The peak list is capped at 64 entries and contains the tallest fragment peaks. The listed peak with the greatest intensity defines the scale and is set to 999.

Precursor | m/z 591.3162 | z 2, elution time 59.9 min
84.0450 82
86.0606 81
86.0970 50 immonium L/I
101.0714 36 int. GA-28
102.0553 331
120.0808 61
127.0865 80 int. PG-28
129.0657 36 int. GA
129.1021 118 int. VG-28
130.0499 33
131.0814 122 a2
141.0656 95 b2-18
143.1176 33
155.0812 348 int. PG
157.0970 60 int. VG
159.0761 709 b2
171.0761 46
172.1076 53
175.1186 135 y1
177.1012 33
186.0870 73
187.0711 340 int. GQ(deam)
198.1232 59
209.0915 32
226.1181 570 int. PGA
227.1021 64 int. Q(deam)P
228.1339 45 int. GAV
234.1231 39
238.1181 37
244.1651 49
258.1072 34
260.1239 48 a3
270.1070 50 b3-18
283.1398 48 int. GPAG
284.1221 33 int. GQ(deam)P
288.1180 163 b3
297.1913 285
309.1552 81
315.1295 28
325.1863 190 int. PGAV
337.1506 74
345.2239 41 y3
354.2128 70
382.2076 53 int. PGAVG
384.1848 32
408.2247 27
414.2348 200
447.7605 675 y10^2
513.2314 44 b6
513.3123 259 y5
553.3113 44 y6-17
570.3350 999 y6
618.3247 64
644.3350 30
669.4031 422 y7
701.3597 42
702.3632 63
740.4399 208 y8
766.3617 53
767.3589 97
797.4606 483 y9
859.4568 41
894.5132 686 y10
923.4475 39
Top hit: TGQ(deam)PGAVGPAGIR (99%)
PTMs: deamidation on Q3 | Elemental formula: C50H84N16O17 | Precursor mass error: -1.9 ppm | Matched intensity: 76% | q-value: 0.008 | Precursor neutral mass: 1180.618 Da

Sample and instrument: Sample details: material: bone. Proteolysis: trypsin. Data were collected on Q Exactive Plus.